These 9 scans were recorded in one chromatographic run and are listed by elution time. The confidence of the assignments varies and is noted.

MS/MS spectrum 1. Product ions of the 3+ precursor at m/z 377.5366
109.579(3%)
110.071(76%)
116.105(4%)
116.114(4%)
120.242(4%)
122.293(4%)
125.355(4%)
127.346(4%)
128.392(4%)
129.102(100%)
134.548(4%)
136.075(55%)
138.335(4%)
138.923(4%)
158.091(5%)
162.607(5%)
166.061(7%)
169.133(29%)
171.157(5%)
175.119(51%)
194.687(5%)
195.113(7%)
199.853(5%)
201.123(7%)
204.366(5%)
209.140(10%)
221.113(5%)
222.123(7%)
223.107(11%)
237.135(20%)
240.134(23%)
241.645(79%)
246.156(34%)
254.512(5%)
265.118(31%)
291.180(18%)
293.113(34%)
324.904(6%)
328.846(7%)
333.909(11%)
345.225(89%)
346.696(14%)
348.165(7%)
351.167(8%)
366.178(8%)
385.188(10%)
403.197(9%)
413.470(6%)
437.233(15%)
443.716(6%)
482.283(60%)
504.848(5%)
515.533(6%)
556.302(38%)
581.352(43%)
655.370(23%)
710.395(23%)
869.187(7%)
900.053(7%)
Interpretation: EKYEVHVAR
Estimated confidence: 0.99
PTMs: none; Monoisotopic mass: 1129.5880 Da; Precursor error: -0.0 ppm; Measured neutral mass: 1129.588 Da; Order taken from the database: E1-K2
Identified fragments:
- 175.119: y1
- 246.156: y2
- 345.225: y3
- 482.283: y4
- 241.645: y4(2+)
- 581.352: y5
- 291.180: y5(2+)
- 710.395: y6
- 437.233: y7(2+)
- 158.091: y1-17
- 346.696: y6-18(2+)
- 240.134: b2-18
- 403.197: b3-18
- 209.140: int(VH-28)
- 237.135: int(VH)
- 265.118: int(YE-28)
- 293.113: int(YE)
- 348.165: int(EVH-18)
- 366.178: int(EVH)
- 110.071: immonium H
- 136.075: immonium Y

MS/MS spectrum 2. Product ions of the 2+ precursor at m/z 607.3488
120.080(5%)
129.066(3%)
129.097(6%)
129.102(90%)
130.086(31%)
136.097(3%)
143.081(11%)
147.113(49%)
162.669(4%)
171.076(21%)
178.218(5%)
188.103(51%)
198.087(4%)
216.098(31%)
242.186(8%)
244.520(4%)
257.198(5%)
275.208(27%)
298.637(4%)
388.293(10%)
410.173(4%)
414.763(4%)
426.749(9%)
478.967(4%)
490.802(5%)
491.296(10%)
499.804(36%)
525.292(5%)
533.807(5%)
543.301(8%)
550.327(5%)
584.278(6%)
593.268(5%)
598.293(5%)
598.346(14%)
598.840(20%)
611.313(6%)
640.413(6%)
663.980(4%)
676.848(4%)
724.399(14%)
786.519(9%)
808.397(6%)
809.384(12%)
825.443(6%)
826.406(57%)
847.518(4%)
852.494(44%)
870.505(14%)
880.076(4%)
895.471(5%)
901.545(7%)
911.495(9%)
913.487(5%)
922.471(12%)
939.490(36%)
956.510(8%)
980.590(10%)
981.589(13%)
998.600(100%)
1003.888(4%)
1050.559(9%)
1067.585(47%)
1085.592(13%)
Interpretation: NTPDRLEIKK
Estimated confidence: 0.99
PTMs: none; Monoisotopic mass: 1212.6826 Da; Precursor error: +0.3 ppm; Measured neutral mass: 1212.683 Da; Order taken from the database: L6-E7
Identified fragments:
- 147.113: y1
- 275.208: y2
- 388.293: y3
- 786.519: y6
- 901.545: y7
- 998.600: y8
- 499.804: y8(2+)
- 550.327: y9(2+)
- 216.098: b2
- 584.278: b5
- 826.406: b7
- 939.490: b8
- 1067.585: b9
- 129.102: y1-18
- 130.086: y1-17
- 257.198: y2-18
- 980.590: y8-18
- 490.802: y8-18(2+)
- 198.087: b2-18
- 808.397: b7-18
- 809.384: b7-17
- 922.471: b8-17
- 1050.559: b9-17
- 525.292: b9-18(2+)
- 188.103: a2
- 911.495: a8
- 598.346: p-18(2+)
- 598.840: p-17(2+)
- 242.186: int(IK)
- 611.313: int(PDRLE)
- 724.399: int(PDRLEI)

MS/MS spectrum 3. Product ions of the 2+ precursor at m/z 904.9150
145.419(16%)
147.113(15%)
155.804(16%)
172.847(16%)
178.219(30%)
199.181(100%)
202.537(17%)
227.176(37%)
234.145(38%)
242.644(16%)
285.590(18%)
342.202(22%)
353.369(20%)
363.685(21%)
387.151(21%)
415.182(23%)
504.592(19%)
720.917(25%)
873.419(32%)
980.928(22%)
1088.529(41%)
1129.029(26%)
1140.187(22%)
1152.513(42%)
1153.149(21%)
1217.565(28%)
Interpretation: LIDDAEGNIEM(+15.99)KDDSK
Estimated confidence: 0.90
PTMs: oxidation on M11; Monoisotopic mass: 1807.8146 Da; Precursor error: +0.5 ppm; Measured neutral mass: 1807.815 Da; Order taken from the database: D4-E6, G7-D14
Identified fragments:
- 147.113: y1
- 234.145: y2
- 1152.513: y10
- 227.176: b2
- 342.202: b3
- 1088.529: y10-64
- 1217.565: y11-64
- 199.181: a2
- 415.182: int(IDDA)

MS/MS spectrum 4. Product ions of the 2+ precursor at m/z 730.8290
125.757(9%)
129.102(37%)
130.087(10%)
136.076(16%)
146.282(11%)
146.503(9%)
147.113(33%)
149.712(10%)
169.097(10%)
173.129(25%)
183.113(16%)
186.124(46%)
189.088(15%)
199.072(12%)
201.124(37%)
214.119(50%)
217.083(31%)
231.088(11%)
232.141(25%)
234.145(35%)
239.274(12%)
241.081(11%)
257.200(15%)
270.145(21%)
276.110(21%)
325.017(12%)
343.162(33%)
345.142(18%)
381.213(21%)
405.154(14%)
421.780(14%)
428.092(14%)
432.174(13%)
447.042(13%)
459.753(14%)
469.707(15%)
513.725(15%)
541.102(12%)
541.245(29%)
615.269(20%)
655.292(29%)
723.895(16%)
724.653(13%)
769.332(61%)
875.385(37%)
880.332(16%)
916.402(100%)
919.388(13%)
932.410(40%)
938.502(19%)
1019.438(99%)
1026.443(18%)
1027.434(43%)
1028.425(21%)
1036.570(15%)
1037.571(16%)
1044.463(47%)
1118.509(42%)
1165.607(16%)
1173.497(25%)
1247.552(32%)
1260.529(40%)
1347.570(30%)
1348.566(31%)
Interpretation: ISSEQFNNC(+57.02)FSK
Estimated confidence: 0.99
PTMs: carbamidomethylation on C9; Monoisotopic mass: 1459.6402 Da; Precursor error: +2.2 ppm; Measured neutral mass: 1459.643 Da; Order taken from the database: none
Identified fragments:
- 147.113: y1
- 234.145: y2
- 381.213: y3
- 541.245: y4
- 655.292: y5
- 769.332: y6
- 916.402: y7
- 1044.463: y8
- 1173.497: y9
- 1260.529: y10
- 1347.570: y11
- 201.124: b2
- 129.102: y1-18
- 130.087: y1-17
- 1026.443: y8-18
- 1027.434: y8-17
- 513.725: y8-18(2+)
- 183.113: b2-18
- 270.145: b3-18
- 173.129: a2
- 345.142: int(SEQ)
- 432.174: int(SSEQ)
- 1348.566: y11 iso1

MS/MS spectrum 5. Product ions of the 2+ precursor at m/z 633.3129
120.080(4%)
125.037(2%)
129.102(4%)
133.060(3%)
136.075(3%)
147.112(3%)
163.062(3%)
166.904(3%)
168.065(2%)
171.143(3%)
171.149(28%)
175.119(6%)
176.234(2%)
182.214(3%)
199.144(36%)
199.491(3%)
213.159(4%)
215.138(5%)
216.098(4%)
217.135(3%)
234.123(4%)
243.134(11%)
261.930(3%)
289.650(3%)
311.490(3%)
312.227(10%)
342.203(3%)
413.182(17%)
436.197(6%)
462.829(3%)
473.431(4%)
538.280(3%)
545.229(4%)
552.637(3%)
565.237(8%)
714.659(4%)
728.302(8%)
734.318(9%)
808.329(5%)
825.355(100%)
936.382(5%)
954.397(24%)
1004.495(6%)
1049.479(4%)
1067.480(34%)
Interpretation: VVLEPYEC(+57.02)TR
Estimated confidence: 0.99
PTMs: carbamidomethylation on C8; Monoisotopic mass: 1264.6122 Da; Precursor error: -0.7 ppm; Measured neutral mass: 1264.611 Da; Order taken from the database: C8-T9
Identified fragments:
- 175.119: y1
- 436.197: y3
- 565.237: y4
- 728.302: y5
- 825.355: y6
- 413.182: y6(2+)
- 954.397: y7
- 1067.480: y8
- 199.144: b2
- 312.227: b3
- 808.329: y6-17
- 936.382: y7-18
- 1049.479: y8-18
- 171.149: a2
- 213.159: int(VL)
- 215.138: int(LE-28)
- 243.134: int(LE)
- 342.203: int(VLE)
- 136.075: immonium Y

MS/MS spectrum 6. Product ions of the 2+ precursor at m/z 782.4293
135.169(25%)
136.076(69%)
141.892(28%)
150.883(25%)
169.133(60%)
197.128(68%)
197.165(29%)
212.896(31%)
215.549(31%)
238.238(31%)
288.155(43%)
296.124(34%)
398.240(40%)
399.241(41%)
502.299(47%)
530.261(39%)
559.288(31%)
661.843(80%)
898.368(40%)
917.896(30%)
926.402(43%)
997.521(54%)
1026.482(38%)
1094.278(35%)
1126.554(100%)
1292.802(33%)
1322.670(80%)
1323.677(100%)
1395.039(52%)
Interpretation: KLPVEGFQYGINAK
Estimated confidence: 0.90
PTMs: none; Monoisotopic mass: 1562.8457 Da; Precursor error: -1.0 ppm; Measured neutral mass: 1562.844 Da; Order taken from the database: K1-L2, P3-V4, G6-Y9, G10-K14
Identified fragments:
- 502.299: y5
- 997.521: y9
- 1126.554: y10
- 1322.670: y12
- 661.843: y12(2+)
- 530.261: int(PVEGF)
- 136.076: immonium Y
- 1323.677: y12 iso1

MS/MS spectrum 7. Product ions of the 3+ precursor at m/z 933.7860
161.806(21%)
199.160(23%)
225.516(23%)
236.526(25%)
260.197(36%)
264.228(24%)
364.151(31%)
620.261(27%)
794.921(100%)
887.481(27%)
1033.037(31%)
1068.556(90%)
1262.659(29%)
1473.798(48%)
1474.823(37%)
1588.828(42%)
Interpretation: SSM(+15.99)DQVAYEALDTETHKNIQYVLK
Estimated confidence: 0.60
Close rivals: anything else (0.40)
Measured neutral mass: 2798.336 Da
Identified fragments:
- 260.197: y2
- 1473.798: y12
- 1588.828: y13
- 794.921: y13(2+)
- 1033.037: y17(2+)
- 1068.556: y18(2+)
- 364.151: int(AYE)

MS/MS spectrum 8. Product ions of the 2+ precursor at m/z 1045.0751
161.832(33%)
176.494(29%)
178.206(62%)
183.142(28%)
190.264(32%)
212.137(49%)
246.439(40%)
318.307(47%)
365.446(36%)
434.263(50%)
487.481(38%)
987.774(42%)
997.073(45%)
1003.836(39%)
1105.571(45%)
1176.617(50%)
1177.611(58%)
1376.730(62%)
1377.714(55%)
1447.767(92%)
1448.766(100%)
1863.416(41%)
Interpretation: VLTTNIASIANLDLTDSSIK
Estimated confidence: 0.90
PTMs: none; Monoisotopic mass: 2088.1314 Da; Precursor error: +2.0 ppm; Measured neutral mass: 2088.136 Da; Order taken from the database: V1-I6, S8-I9, N11-D16, S17-K20
Identified fragments:
- 434.263: y4
- 1105.571: y10
- 1176.617: y11
- 1376.730: y13
- 1447.767: y14
- 1177.611: y11 iso1
- 1448.766: y14 iso1

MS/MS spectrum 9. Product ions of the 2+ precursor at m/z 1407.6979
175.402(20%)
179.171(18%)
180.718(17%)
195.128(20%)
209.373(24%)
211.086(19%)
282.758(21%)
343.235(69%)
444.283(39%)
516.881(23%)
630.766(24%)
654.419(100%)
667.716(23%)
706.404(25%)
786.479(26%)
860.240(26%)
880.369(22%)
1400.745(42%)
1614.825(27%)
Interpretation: WSLLNEDDQVVDSGNNLNFPITPVK
Estimated confidence: 0.60
Close rivals: anything else (0.40)
Measured neutral mass: 2813.381 Da
Identified fragments:
- 343.235: y3
- 444.283: y4
- 654.419: y6
- 1400.745: y13
- 1614.825: y15

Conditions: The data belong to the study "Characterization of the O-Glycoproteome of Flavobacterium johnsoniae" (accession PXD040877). The sample was obtained from Flavobacterium johnsoniae UW101. Digestion enzyme: trypsin. Data acquired on Orbitrap Fusion Lumos.